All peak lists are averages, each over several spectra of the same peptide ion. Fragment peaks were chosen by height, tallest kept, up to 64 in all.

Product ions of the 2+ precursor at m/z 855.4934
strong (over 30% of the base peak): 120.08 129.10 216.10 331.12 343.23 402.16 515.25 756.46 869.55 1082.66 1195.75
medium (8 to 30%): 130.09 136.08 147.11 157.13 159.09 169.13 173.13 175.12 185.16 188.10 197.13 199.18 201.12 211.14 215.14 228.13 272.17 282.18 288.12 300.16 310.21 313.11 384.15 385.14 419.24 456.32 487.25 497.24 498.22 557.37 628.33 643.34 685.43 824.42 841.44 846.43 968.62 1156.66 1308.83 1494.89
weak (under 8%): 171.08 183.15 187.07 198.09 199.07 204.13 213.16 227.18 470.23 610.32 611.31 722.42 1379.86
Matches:
  NTDAILNVIAQTLPVK | very high, 99%
Matched intensity: 83%; Species: Escherichia coli
Interpreted peaks: 129.10 is y1-H2O, 130.09 is y1-NH3, 147.11 is y1, 169.13 is internal-PV-CO, 183.15 is internal-LP-CO, 185.16 is internal-VI-CO, 187.07 is internal-DA, 188.10 is a2, 197.13 is internal-PV, 198.09 is b2-H2O, 199.07 is b2-NH3, 199.18 is internal-IL-CO, 211.14 is internal-LP, 213.16 is internal-VI, 215.14 is internal-TL, 216.10 is b2, 227.18 is internal-IL, 228.13 is internal-LN, 288.12 is internal-TDA, 300.16 is internal-DAI, 310.21 is internal-LPV, 313.11 is b3-H2O, 331.12 is b3, 343.23 is y3, 384.15 is b4-H2O, 385.14 is b4-NH3, 402.16 is b4, 456.32 is y4, 487.25 is a5, 497.24 is b5-H2O, 498.22 is b5-NH3, 515.25 is b5, 557.37 is y5, 610.32 is b6-H2O, 611.31 is b6-NH3, 628.33 is b6, 685.43 is y6, 756.46 is y7, 824.42 is b8-NH3, 841.44 is b8, 869.55 is y8, 968.62 is y9, 1082.66 is y10, 1195.75 is y11, 1308.83 is y12, 1379.86 is y13, 1494.89 is y14

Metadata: Source organism: Escherichia coli. Note that fragmentation was by HCD.